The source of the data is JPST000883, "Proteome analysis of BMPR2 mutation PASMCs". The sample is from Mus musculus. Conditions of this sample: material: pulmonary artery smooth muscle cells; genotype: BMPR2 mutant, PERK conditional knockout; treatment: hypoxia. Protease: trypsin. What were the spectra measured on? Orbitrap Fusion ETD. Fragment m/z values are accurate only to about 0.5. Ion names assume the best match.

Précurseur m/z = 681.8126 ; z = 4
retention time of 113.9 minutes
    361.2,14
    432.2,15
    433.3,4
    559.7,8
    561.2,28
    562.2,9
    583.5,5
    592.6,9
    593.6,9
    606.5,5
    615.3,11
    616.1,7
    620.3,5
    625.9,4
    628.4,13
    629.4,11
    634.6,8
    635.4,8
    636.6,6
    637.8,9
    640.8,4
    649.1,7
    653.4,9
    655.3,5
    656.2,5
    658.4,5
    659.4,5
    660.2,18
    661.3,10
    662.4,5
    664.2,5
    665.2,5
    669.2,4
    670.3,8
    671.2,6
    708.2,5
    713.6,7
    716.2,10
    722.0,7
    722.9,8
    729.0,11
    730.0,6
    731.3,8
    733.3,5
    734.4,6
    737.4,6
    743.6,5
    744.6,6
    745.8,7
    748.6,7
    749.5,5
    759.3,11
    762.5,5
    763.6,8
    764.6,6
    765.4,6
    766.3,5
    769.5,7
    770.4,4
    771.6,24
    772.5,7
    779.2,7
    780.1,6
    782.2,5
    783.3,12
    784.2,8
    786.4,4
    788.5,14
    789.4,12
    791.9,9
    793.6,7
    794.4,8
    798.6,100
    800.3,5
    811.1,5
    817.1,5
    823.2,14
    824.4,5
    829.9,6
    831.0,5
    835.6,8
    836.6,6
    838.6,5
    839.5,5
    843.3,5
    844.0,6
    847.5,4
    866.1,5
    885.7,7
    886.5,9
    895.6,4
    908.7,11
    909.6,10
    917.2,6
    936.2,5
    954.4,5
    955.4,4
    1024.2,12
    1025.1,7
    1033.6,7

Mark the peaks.
561.2 is y5+ | 771.6 is y14++ | 660.2 is y6+ | 432.2 is y4+ | 361.2 is y3+ | 788.5 is y8+ | 1024.2 is b19-H2O++ | 729.0 is b13++ | 661.3 is y6+ isotope | 562.2 is y5+ isotope | 653.4 is b6+ | 731.3 is y7+ | 954.4 is b9+ | 433.3 is y4+ isotope

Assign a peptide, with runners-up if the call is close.
IYFAGTETATQWSGYMEGAVEAGER (confidence 99%)

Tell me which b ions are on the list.
b6, b9 and b13.

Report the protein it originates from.
Amine oxidase [flavin-containing] A (Maoa, Q64133), residues 430 to 454.

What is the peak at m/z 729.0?
The peak at m/z 729.0 is b13++: the first 13 residues (IYFAGTETATQWS), charge 2+.